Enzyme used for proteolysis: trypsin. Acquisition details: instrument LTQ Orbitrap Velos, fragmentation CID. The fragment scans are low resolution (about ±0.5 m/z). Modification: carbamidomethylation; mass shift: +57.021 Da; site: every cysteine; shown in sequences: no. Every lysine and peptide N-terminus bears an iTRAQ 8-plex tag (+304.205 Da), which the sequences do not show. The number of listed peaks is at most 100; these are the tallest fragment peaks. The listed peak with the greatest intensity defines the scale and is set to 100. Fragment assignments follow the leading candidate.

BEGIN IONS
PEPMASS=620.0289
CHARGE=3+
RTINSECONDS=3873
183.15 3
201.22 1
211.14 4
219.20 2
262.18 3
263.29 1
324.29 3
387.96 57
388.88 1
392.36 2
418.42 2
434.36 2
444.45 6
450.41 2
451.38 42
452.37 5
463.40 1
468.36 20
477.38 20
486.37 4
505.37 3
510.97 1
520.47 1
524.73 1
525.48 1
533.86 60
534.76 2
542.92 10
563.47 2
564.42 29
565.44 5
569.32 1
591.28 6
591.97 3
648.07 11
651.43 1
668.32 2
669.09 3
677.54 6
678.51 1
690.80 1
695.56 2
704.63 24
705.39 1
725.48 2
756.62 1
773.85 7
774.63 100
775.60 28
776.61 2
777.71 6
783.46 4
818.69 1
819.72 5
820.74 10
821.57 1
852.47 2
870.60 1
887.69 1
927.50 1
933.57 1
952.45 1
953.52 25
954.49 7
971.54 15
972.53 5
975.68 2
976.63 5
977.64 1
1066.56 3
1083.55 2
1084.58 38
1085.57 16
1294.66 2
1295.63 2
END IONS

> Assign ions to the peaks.
y4^2 (387.96), y5^2 (444.45), y1 (451.38), y1+i (452.37), a2 or b6-18^2 (477.38), b2 (505.37), b7-18^2 (533.86), b7^2 (542.92), y2 (564.42), y2+i (565.44), b8^2 (591.28), b9^2 (648.07), b3 (668.32), b10^2 (704.63), y4 (774.63), y4+i (775.60), b4 (783.46), y5 (887.69), b6-18 (953.52), b6-18+i (954.49), b6 (971.54), b6+i (972.53), b7-18 (1066.56), b7 (1084.58), b7+i (1085.57)

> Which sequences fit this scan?
EAYDSTLPLIK
Posterior probability: 99%